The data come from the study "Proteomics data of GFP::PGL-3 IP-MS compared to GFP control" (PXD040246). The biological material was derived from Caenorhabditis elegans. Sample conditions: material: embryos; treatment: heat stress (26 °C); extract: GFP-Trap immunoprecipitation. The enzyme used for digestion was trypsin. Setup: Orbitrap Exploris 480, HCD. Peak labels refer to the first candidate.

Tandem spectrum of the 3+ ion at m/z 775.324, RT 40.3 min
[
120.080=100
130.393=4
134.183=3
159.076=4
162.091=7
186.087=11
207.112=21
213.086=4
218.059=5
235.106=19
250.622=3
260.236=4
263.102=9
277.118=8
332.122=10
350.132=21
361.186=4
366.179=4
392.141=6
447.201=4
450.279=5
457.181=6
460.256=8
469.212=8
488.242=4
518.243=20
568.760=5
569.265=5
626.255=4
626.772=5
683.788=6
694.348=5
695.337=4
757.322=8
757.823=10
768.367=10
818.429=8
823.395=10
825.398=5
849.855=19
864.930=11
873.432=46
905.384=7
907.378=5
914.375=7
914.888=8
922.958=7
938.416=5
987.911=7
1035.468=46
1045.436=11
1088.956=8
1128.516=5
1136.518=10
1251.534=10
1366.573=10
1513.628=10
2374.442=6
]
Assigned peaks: {"450.279": "y3 +FRK", "694.348": "y5 +DE", "823.395": "y6 +E", "938.416": "y7 +D", "1035.468": "y8 +P", "518.243": "y8++", "1136.518": "y9 +T", "568.760": "y9++", "1251.534": "y10 +D", "1366.573": "y11 +D", "683.788": "y11++", "1513.628": "y12 +F", "757.322": "y12++", "849.855": "y14++ +GQ", "914.375": "y15++ +E", "987.911": "y16++ +F", "1045.436": "y17++ +D", "1088.956": "y18++ +S", "235.106": "b2 +FS", "350.132": "b3 +D", "626.255": "b5 +FE", "905.384": "y15-H2O++", "332.122": "b3-H2O", "207.112": "a2", "186.087": "int GQ", "213.086": "int PD", "263.102": "int DF", "277.118": "int FE", "392.141": "int DFE", "120.080": "Imm-F", "569.265": "y9++ M+1", "757.823": "y12++ M+1"}
Best match: FSDFEGQFDDTPDEDEFRK
Est. probability: 0.99
Elemental formula: C102H138N24O39
Backbone bonds with an ion: 14 of 18
From protein: Serine/threonine-protein phosphatase 6 regulatory subunit (saps-1, B2D6K9)
Neutral mass: 2322.950 Da
Order not shown by the fragments: G6-Q7, D15-E16, F17-K19